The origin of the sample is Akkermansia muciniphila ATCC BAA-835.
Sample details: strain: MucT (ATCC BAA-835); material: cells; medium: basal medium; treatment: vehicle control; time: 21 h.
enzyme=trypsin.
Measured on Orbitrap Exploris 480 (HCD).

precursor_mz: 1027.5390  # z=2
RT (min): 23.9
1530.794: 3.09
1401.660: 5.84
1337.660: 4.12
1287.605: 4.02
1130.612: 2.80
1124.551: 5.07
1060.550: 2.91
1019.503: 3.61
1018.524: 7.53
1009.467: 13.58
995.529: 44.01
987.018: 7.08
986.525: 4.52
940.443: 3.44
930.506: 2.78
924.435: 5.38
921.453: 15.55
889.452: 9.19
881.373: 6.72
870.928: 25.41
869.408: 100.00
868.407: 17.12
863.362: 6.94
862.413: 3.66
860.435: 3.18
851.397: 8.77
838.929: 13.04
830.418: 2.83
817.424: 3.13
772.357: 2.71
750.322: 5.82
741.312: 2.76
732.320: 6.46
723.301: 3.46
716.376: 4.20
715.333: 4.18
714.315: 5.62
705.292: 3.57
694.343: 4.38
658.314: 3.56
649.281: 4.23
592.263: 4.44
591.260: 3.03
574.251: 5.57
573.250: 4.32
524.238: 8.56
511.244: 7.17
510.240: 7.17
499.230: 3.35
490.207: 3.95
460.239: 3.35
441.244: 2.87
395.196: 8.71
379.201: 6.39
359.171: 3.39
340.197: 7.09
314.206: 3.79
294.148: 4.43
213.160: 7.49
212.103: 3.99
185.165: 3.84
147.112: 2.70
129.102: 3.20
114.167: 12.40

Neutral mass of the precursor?
With 1.00728 as the proton mass, (m/z − 1.00728) × 2 = 2053.063 Da.

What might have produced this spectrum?
LVTPNKNYSITEAVETM(+15.99)K
Conf.: probable, 90%
Other possibilities: none found

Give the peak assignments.
y1 +K 147.11, y2 +M(+15.99) 294.15, y3 +T 395.20, y4 +E 524.24, y6 +AV 694.34, y8 +TE 924.44, y10 +SI 1124.55, y11 +Y 1287.61, y12 +N 1401.66, y15++ +PNK 870.93, y16++ +T 921.45, b2 +LV 213.16, b3 +T 314.21, b8 930.51, b10 +SI 1130.61, b13++ +TEA 716.38, b14 +V 1530.79, y1-H2O 129.10, y4-CH4SO 460.24, y8-CH4SO 860.44, y9-H2O 1019.50, y10-CH4SO 1060.55, y12-CH4SO 1337.66, y15-CH4SO++ 838.93, y15-NH3++ 862.41, y16-CH4SO++ 889.45, a2 185.17, p-CH4SO++ 995.53, p-H2O++ 1018.52, internal-PNK 340.20, internal-TPNK 441.24

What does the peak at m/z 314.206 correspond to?
Peak m/z 314.206 -> b3: the first 3 residues (LVT), charge 1+.